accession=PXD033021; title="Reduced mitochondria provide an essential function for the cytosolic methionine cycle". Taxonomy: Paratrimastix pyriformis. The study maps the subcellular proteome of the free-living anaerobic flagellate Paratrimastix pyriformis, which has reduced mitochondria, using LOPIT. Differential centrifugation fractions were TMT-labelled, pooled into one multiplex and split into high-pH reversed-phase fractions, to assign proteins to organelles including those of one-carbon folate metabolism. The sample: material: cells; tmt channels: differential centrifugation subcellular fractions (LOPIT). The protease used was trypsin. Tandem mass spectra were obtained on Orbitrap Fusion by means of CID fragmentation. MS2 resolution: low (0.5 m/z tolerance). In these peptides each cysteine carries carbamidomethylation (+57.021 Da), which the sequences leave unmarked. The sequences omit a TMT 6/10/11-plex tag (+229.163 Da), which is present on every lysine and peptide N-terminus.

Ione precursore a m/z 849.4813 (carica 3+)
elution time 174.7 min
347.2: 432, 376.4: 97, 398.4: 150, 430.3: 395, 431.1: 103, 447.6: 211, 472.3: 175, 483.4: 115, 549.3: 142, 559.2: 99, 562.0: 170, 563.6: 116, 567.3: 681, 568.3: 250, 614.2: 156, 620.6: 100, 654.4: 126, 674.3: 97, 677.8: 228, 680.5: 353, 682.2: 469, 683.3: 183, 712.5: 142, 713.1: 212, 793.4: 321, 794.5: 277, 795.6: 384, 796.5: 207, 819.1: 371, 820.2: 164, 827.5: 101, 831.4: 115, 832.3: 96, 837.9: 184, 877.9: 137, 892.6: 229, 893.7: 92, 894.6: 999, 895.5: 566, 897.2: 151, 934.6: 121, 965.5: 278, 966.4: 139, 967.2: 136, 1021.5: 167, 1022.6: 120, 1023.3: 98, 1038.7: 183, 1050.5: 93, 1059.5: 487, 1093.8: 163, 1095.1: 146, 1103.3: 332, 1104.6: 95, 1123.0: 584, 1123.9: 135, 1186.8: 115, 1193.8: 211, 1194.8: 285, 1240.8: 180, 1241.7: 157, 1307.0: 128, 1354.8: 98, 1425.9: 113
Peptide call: ELPILVACDLATEVLLHSPAR, almost certain
Chemical formula: C111[13C]4H193N28[15N]O33S
Theoretical neutral mass: 2545.4141 Da
Mass error: +3.1 ppm
Intensity explained: 62%
Bond coverage: 14 of 20
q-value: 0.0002
From protein: Uncharacterized protein (PAPYR_5420, A0ABQ8UKE0)
Taxon: Paratrimastix pyriformis
Measured neutral mass: 2545.422 Da
Residues the ladder does not order: E1-L2, P3-L5, C8-D9, S18-A20
Annotation:
430.3 → y4+
567.3 → y5+
680.5 → y6+
793.4 → y7+
892.6 → y8+
1021.5 → y9+
1123.0 → y10+
562.0 → y10++
1193.8 → y11+
1307.0 → y12+
472.3 → b2+
795.6 → b5+
894.6 → b6+
965.5 → b7+
1240.8 → b9+
677.8 → b10++
713.1 → b11++
877.9 → b14++
1059.5 → b17++
1186.8 → b20++
549.3 → y5-H2O+
819.1 → b13-H2O++
1093.8 → b18-H2O++
568.3 → y5+ M+1
796.5 → b5+ M+1
893.7 → y8+ M+1
895.5 → b6+ M+1
966.4 → b7+ M+1
1022.6 → y9+ M+1
1123.9 → y10+ M+1
1241.7 → b9+ M+1